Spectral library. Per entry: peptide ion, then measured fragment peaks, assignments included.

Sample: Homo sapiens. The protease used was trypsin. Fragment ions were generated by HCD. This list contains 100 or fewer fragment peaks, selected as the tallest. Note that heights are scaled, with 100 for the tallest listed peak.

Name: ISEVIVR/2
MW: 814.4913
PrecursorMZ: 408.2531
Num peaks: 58
110.071 1
120.081 4
122.081 5
128.107 1
129.102 6
136.075 1
147.112 2
149.023 1
155.117 1
158.092 1 y1-NH3
173.055 1
173.128 20 a2
174.054 1
175.119 14 y1
183.112 5 b2-H2O
185.165 10 int. VI-CO
187.144 8
189.086 2 int. SE-CO
199.071 1 int. SE-H2O
201.123 16 b2
213.158 5 int. VI
215.139 2
217.063 11
217.082 4 int. SE
227.064 1
229.117 1 int. EV
244.165 1
245.058 1
257.160 4 y2-NH3
274.185 5 y2
288.203 16
312.154 6 b3-H2O
316.150 2 int. SEV
330.164 1 b3
337.045 1
341.211 14
370.244 2 y3-NH3
387.271 16 y3
403.225 2
429.235 1 b4
485.471 1
486.339 27 y4
490.742 4
504.290 4
504.791 4
516.315 4
525.317 1
531.322 2
546.256 2
597.371 2 y5-H2O
603.309 22
615.382 55 y5
684.403 8 y6-H2O
693.276 1
702.413 100 y6
712.399 5
716.411 6
717.396 2
Posterior probability: 0.99

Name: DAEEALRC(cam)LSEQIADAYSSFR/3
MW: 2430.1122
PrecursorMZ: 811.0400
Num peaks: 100
101.072 12 immonium Q
102.056 13 immonium E
104.053 3
110.072 13
115.087 3
120.081 100 immonium F
129.066 11
129.103 36
130.087 3
133.044 7 immonium C(cam)
136.076 37 immonium Y
141.067 4
143.118 4
147.113 6
157.134 8 int. AL-CO
158.093 4 y1-NH3
159.077 17 a2
159.089 3
169.134 7
171.113 3
173.129 12 int. LS-CO
175.119 34 y1
178.054 7
183.150 3
185.130 6 int. AL
185.166 7
187.072 18 b2
187.108 13
189.088 8 int. SE-CO
197.129 10
199.071 4 int. SE-H2O
199.109 3
199.181 3
201.123 14 int. LS
207.114 3
210.026 8
211.145 3
213.088 3
213.161 3
214.156 3 int. QI-CO
215.103 16
215.140 4
217.082 11 int. SE
219.150 8
227.104 8
228.135 7
229.118 3
233.165 8
240.099 7 int. EQ-H2O
242.151 4 int. QI
247.144 6
250.119 13
254.151 6
258.109 8 int. EQ
258.146 3
259.094 6 int. EE
261.160 6
282.182 3
312.156 3
316.115 8 b3
318.182 6
322.188 3 y2
330.131 3 int. AEE
345.142 3 int. SEQ
348.193 8
362.171 3
397.186 18
409.220 6 y3
496.253 9 y4
544.257 9
608.267 7
659.314 13 y5
688.434 3
689.437 4
701.326 4
730.351 40 y6
785.378 9 b7
802.528 3
814.408 7
845.377 23 y7
915.598 3
916.416 43 y8
945.536 15
958.472 6 y16^2
961.476 10
1029.498 9 y9
1030.507 12 y9 M+1
1044.643 4
1051.554 7
1052.545 8
1058.492 13 b9
1145.522 9 b10
1149.544 23 y20-H2O^2
1172.708 8
1173.695 3
1223.625 3
1247.567 3
1262.623 3
1274.569 10 b11
1402.620 10 b12
Posterior probability: 0.90

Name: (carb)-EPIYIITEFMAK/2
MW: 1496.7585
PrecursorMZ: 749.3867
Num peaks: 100
120.081 6 immonium F
129.102 12 y1-H2O
130.086 7 y1-NH3
136.076 26 immonium Y
145.061 8 a1
147.113 12 y1
159.092 7
161.440 3
173.056 31 b1
181.096 4
183.149 100 int. PI-CO
198.731 3
199.108 6
209.092 5
211.144 61 int. PI
215.139 4 int. IT
217.661 3
218.150 23 y2
225.088 6
227.176 3 int. II
231.098 8 int. TE
233.128 4
249.160 24 int. IY-CO
250.888 3
253.082 8
270.109 38 b2
277.154 23 int. IY
279.116 3 int. FM
280.127 3
294.182 8
322.177 3
326.172 8 int. ITE-H2O
327.145 4
328.224 4 int. IIT
344.182 8 int. ITE
346.213 4
349.191 18 y3
350.154 4 int. FMA
355.199 11 a3
374.208 46 int. PIY
374.690 3
378.166 20 int. TEF
383.194 18 b3
390.240 6 int. IYI
391.273 3
436.942 3
457.246 9
457.271 4
458.228 4
459.298 11
471.553 3
485.243 7
487.292 17 int. PIYI
489.239 6
491.252 13 int. ITEF
491.288 5 int. YIIT
493.108 3
496.259 30 y4
503.255 3
509.207 12 int. TEFM
518.260 4 a4
522.394 3
546.259 9 b4
568.155 4
576.340 5
580.245 9
602.323 6
604.289 3
604.336 6
607.292 5 y5-H2O
620.334 5
625.301 18 y5
646.847 4
654.316 6
683.418 4
726.349 44 y6
754.923 3
767.402 7
788.408 3
795.164 3
806.769 3
839.433 56 y7
864.183 4
869.704 4
880.826 3
940.420 3
952.518 41 y8
961.066 3
1115.581 53 y9
1119.004 4
1121.114 4
1171.335 4
1172.412 4
1188.278 3
1228.684 6
1243.034 3
1289.609 4
1325.734 5
1326.738 6
1438.667 3
Posterior probability: 0.99